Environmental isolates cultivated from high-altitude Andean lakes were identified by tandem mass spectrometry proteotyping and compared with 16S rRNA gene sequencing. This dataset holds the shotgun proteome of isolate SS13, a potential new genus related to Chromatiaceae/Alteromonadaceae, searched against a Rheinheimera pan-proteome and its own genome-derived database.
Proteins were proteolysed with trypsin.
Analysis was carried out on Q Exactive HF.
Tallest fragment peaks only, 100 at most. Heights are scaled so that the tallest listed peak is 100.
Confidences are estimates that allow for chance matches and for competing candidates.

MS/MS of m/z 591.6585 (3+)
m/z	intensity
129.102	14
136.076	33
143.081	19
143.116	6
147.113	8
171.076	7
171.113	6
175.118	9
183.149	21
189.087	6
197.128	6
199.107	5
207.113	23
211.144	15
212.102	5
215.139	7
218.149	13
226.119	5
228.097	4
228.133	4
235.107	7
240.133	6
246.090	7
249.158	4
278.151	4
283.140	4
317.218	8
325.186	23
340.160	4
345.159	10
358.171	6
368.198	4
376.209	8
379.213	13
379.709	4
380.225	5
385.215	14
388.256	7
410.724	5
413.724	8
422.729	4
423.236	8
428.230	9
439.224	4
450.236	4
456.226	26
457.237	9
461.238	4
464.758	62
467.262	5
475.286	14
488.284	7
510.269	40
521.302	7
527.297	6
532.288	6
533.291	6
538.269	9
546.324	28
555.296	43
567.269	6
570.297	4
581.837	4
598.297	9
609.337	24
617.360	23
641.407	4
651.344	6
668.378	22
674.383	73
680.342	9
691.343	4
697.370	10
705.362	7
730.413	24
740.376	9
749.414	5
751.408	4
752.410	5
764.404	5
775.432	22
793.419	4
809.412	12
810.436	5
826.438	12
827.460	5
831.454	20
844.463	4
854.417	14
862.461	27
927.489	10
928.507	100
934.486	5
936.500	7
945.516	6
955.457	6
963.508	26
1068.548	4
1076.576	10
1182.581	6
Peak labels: 129.102: y1-18 | 143.081: b2 | 147.113: y1 | 218.149: y2 | 240.133: b3 | 317.218: y3 | 325.186: PLN internal | 345.159: NMV internal | 379.213: y9-18^2 | 379.709: y9-17^2 | 388.256: y4 | 422.729: y10-18^2 | 450.236: b5-17 | 456.226: PLNM internal | 467.262: b5 | 475.286: y5 | 546.324: y6 | 555.296: PLNMV internal | 598.297: b6 | 617.360: y7 | 668.378: PLNMVI internal | 674.383: y8 | 680.342: b7-17 | 697.370: b7 | 775.432: y9 | 793.419: b8-17 | 862.461: y10 | 963.508: y11
Likeliest peptide: AAPLNMVITSTGAASAVAK (confidence 0.75) or AAPLNMVLTSTGAASAVAK (confidence 0.20)
I/L variants: identical fragment masses.
Measured neutral mass: 1771.954 Da